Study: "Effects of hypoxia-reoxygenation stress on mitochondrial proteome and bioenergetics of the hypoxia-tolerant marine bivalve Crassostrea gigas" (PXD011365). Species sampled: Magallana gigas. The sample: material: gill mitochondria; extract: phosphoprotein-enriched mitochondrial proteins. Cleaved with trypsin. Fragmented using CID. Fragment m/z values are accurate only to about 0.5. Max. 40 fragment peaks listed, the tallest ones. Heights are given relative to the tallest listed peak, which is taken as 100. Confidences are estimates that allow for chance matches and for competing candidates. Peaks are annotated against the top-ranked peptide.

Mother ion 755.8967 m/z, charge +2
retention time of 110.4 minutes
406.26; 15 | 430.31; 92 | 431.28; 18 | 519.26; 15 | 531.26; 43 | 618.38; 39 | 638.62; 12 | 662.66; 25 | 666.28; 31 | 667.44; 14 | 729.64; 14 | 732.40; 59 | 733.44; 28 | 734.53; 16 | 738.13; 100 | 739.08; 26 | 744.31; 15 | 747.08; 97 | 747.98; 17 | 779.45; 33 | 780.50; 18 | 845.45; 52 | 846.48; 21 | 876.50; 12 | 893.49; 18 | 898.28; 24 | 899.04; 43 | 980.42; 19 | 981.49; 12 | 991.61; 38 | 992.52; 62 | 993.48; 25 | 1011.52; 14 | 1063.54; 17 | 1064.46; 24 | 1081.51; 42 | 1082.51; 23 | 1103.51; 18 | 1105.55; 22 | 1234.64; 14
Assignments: b_3 (406.26), y_4 (430.31), y_4 13C (431.28), b_4 (519.26), y_5 (531.26), y_6 (618.38), b_5 (666.28), b_5 13C (667.44), y_7 (732.40), y_7 13C (733.44), parent-H2O 2+ (747.08), b_6 (779.45), b_6 13C (780.50), y_8 (845.45), y_8 13C (846.48), b_7-NH3 (876.50), b_7 (893.49), b_8 (980.42), b_8 13C (981.49), y_9 (992.52), y_9 13C (993.48), b_9-H2O (1063.54), b_9-NH3 (1064.46), b_9 (1081.51), b_9 13C (1082.51), y_10 (1105.55), y_11 (1234.64)
Sequences that fit:
* YIELFLNSTPTGR	0.99
Chemical formula: C69H107N17O21 | Calculated mass: 1509.7827 Da | Precursor mass error: -2.6 ppm | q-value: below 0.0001 | Order not fixed by the main ion series: Y1-I2, P10-R13